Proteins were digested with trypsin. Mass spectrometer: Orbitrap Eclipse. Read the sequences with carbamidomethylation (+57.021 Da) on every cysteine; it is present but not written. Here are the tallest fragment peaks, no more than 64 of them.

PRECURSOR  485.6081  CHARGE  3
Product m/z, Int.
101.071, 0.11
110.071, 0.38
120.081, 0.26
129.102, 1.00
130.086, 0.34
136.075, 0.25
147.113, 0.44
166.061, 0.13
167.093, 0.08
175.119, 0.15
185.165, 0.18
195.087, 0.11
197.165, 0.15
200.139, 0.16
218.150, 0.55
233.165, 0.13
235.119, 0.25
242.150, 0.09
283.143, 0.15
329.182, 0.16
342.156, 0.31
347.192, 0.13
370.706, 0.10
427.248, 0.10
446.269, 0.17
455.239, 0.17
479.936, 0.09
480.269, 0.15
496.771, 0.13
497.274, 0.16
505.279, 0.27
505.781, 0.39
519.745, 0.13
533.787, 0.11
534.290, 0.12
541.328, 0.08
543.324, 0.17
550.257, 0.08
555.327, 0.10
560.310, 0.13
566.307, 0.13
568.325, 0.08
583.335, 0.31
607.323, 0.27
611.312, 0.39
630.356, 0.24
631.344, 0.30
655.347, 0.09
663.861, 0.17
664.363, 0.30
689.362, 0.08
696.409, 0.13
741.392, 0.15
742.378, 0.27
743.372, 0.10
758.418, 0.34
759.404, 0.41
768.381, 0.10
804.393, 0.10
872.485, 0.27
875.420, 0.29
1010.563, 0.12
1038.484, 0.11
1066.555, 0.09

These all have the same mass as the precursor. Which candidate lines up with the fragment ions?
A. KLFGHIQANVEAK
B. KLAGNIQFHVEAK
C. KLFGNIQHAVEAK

A, namely KLFGHIQANVEAK.

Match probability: 99%
Identified fragments:
101.07  Q immonium
110.07  H immonium
120.08  F immonium
129.10  y1-H2O
130.09  y1-NH3
147.11  y1
167.09  internal GH-CO
195.09  internal GH
200.14  y2-H2O
218.15  y2
242.15  internal IQ
329.18  y3-H2O
342.16  internal FGH
347.19  y3
446.27  b4
455.24  internal LFGH
479.94  precursor-NH3 3+
480.27  precursor-NH3 3+ isotope
496.77  b9-NH3 2+
497.27  b9-NH3 2+ isotope
505.28  b9 2+
533.79  y10 2+
534.29  y10 2+ isotope
560.31  y5
566.31  b5-NH3
583.34  b5
607.32  y11 2+
631.34  y6
655.35  y12-NH3 2+
663.86  y12 2+
696.41  b6
741.39  y7-H2O
742.38  y7-NH3
759.40  y7
872.49  y8
1066.56  y10